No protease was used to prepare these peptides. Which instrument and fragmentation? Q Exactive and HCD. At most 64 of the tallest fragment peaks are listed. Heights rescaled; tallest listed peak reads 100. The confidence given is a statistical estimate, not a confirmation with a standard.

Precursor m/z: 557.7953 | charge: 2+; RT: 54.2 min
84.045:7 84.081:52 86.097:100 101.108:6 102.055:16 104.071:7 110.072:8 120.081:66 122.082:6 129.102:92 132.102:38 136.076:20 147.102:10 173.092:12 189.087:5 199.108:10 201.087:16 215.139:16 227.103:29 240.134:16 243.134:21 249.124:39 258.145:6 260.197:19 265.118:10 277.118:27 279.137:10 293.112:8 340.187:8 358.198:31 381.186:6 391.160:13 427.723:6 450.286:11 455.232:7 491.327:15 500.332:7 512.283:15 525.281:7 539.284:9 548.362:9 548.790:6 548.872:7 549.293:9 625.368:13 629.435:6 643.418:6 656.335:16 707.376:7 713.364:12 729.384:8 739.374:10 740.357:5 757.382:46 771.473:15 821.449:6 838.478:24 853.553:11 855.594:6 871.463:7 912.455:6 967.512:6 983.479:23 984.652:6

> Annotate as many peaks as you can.
132.10: y1 +L, 260.20: y2 +K, 512.28: y4 +HD, 625.37: y5 +I, 838.48: y7 +NV, 967.51: y8 +E, 277.12: b2 +FE, 391.16: b3 +N, 358.20: y3-NH3, 821.45: y7-NH3, 249.12: a2, 548.79: prec-H2O 2+, 381.19: HDK internal, 84.05: immonium E-H2O, 84.08: immonium K-NH3, 86.10: immonium L/I, 101.11: immonium K, 102.06: immonium E, 110.07: immonium H, 120.08: immonium F

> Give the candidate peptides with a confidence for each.
1. FENVIHDKL (90%)

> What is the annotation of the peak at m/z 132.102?
m/z 132.102 is y1: the last residue (L), charge 1+.

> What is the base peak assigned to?
It is immonium L/I at m/z 86.097: the immonium ion of leucine or isoleucine.

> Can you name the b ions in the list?
b2 and b3.